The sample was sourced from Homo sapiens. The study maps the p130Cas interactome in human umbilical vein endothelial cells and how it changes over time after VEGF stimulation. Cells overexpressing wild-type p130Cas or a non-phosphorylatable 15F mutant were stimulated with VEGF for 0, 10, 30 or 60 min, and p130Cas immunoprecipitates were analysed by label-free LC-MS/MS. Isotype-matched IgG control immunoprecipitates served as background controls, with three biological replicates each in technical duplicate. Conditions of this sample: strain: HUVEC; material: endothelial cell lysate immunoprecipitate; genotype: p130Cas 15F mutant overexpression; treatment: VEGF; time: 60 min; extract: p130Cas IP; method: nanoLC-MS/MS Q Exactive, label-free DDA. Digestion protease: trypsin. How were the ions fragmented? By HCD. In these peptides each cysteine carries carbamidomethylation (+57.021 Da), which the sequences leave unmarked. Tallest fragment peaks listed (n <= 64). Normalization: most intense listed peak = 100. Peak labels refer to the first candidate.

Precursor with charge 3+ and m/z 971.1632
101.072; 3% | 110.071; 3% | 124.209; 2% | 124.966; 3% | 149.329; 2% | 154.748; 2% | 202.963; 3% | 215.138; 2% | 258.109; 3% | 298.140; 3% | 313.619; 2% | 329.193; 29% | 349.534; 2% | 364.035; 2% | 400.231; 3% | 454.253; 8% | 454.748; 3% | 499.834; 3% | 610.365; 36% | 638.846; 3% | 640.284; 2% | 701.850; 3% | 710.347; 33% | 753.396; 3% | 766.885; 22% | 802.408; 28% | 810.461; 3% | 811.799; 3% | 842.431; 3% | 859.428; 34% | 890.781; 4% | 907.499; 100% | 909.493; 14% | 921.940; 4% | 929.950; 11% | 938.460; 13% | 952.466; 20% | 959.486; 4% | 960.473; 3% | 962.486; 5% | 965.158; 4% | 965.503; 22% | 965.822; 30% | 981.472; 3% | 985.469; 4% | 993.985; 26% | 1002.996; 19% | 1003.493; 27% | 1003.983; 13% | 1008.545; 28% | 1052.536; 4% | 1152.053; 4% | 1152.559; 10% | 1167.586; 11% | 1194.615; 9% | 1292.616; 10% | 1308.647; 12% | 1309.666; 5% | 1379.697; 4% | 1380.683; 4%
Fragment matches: Q immonium (101.072), H immonium (110.071), a2 (215.138), EQ internal (258.109), PAQ(deam) internal (298.140), y3 (329.193), y4 (400.231), y9^2 (454.253), y6 (610.365), b12^2 (710.347), b13^2 (766.885), b14^2 (802.408), y8 (810.461), b7 (842.431), b15^2 (859.428), y9 (907.499), y17-NH3^2 (921.940), b16^2 (952.466), prec-H2O^3 (965.158), prec-NH3^3 (965.503), b17-H2O^2 (993.985), b17^2 (1002.996), b17^2 isotope (1003.493), y10 (1008.545), b10 (1167.586), y11 (1194.615), y12 (1308.647), y13 (1379.697)
Putative IDs:
#1 LEQEVSRPIDHDLANWTPAQ(deam)PLAPGR: 90%
Monoisotopic mass: 2910.4624 Da
Precursor error: +1.8 ppm
Matched intensity: 73%
Bonds covered: 12 of 25
Protein match: Breast cancer anti-estrogen resistance protein 1 (BCAR1, P56945)
Neutral mass: 2910.468 Da
Residues whose order the peaks leave open: L1-R7, P8-D10, H11-D12, A19-Q20, P21-L22, P24-R26